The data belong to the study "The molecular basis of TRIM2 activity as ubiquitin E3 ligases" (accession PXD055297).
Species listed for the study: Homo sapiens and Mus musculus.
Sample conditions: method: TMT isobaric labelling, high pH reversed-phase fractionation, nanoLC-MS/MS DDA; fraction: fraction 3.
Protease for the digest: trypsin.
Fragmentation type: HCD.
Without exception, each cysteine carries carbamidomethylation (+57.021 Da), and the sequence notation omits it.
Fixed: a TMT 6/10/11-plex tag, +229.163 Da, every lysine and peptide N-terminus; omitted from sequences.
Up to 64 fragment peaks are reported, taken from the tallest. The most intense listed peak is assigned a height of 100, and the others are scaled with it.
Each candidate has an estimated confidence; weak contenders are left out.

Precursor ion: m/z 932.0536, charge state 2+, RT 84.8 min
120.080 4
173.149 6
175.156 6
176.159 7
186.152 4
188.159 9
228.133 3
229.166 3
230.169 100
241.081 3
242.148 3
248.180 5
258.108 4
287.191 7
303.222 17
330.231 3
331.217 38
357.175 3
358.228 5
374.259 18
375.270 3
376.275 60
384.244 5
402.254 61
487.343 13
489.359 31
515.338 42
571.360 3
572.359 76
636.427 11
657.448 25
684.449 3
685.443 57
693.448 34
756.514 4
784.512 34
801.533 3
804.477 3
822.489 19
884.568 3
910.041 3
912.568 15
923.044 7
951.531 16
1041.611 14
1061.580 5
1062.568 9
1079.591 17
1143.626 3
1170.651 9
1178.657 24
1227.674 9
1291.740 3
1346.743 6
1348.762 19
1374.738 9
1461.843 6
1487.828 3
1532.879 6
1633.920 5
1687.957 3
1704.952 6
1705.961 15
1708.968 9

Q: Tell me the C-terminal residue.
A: It is lysine (K).

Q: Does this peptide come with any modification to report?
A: No, none to report.

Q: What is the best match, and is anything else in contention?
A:
  TALGIVQEEGFLK: 0.99

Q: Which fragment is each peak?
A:
immonium F	120.080
internal VQ	228.133
tag ion	230.169
internal ALG	242.148
internal QE	258.108
a_1	303.222
b_1	331.217
internal VQE	357.175
a_2	374.259
y_1	376.275
b_2-H2O	384.244
b_2	402.254
a_3	487.343
y_2	489.359
b_3	515.338
b_4	572.359
y_3	636.427
a_5	657.448
b_5	685.443
y_4	693.448
a_6	756.514
b_6	784.512
y_5-H2O	804.477
y_5	822.489
a_7	884.568
b_7	912.568
parent-H2O++	923.044
y_6	951.531
b_8	1041.611
y_7-H2O	1061.580
y_7-NH3	1062.568
y_7	1079.591
b_9	1170.651
y_8	1178.657
b_10	1227.674
y_9	1291.740
a_11	1346.743
y_10	1348.762
b_11	1374.738
y_11	1461.843
b_12	1487.828
y_12	1532.879

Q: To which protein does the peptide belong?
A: Mitochondrial uncoupling protein 4 (Slc25a27, Q9D6D0, Mus musculus), residues 73 to 85.

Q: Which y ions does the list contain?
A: y1, y2, y3, y4, y5, y6, y7, y8, y9, y10, y11 and y12.